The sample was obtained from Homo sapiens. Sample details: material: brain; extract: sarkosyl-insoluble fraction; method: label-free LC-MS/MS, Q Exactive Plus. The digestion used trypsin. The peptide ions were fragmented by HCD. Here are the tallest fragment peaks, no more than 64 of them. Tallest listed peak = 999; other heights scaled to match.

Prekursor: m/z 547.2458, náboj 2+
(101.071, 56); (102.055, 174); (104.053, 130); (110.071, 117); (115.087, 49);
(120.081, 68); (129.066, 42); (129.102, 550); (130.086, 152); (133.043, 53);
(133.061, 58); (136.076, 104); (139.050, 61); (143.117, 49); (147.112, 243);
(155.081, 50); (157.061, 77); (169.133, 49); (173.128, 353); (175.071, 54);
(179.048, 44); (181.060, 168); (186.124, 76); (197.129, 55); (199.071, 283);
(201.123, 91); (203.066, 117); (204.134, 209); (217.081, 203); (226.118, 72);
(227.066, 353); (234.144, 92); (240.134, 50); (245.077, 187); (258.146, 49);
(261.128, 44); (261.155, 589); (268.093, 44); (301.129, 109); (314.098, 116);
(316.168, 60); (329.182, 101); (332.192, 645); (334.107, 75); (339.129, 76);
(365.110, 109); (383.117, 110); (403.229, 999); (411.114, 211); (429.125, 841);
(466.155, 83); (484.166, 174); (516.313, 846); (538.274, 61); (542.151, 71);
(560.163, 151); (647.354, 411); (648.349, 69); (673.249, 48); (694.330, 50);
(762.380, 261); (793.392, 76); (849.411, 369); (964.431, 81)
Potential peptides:
* EDSDMLAAGGK (0.99)
Modifications: none
Elemental formula: C43H72N12O19S
Explained intensity: 70%
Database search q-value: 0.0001
Species: Homo sapiens
Neutral mass: 1092.477 Da
Peak labels: y1 at 147.112; y2 at 204.134; y3 at 261.155; y4 at 332.192; y5 at 403.229; y6 at 516.313; y7 at 647.354; y8 at 762.380; y9 at 849.411; y10 at 964.431; b2 at 245.077; y1-H2O at 129.102; y1-NH3 at 130.086; y2-H2O at 186.124; b2-H2O at 227.066; b3-H2O at 314.098; b4-H2O at 429.125; b5-H2O at 560.163; b6-H2O at 673.249; a1 at 102.055; a2 at 217.081; internal-AG-CO at 101.071; internal-AG at 129.066; internal-DS-CO at 175.071; internal-DS at 203.066; internal-MLA at 316.168; internal-SDM at 334.107; Imm-M at 104.053